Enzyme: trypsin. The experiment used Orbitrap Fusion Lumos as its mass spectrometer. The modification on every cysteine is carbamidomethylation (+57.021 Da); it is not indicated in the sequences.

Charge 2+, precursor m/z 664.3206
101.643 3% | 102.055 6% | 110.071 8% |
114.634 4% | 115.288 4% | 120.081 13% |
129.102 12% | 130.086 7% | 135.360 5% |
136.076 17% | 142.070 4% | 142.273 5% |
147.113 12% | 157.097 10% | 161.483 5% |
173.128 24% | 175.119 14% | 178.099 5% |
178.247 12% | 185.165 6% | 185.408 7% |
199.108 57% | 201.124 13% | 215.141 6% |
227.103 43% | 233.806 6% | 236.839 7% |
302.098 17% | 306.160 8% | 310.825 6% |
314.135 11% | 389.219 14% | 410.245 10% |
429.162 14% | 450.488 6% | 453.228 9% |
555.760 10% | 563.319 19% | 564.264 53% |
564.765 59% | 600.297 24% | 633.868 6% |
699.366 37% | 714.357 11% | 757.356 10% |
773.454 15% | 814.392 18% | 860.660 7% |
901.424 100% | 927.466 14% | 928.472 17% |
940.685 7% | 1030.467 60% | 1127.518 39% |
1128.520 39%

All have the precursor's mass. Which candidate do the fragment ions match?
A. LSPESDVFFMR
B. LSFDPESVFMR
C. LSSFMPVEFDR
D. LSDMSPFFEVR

LSPESDVFFMR, listed as A. Totals of matched b and y ions: 11 for A, 6 for B, 4 for C and 4 for D.

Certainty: near certain
Peak assignments: [(102.055, "Imm-E"), (120.081, "Imm-F"), (173.128, "a2"), (175.119, "y1"), (199.108, "internal PE-CO"), (201.124, "b2"), (227.103, "internal PE"), (306.160, "y2"), (314.135, "internal SPE"), (429.162, "internal PESD"), (453.228, "y3"), (564.264, "y9 2+"), (564.765, "y9 2+ isotope"), (600.297, "y4"), (699.366, "y5"), (814.392, "y6"), (901.424, "y7"), (1030.467, "y8"), (1127.518, "y9"), (1128.520, "y9 isotope")]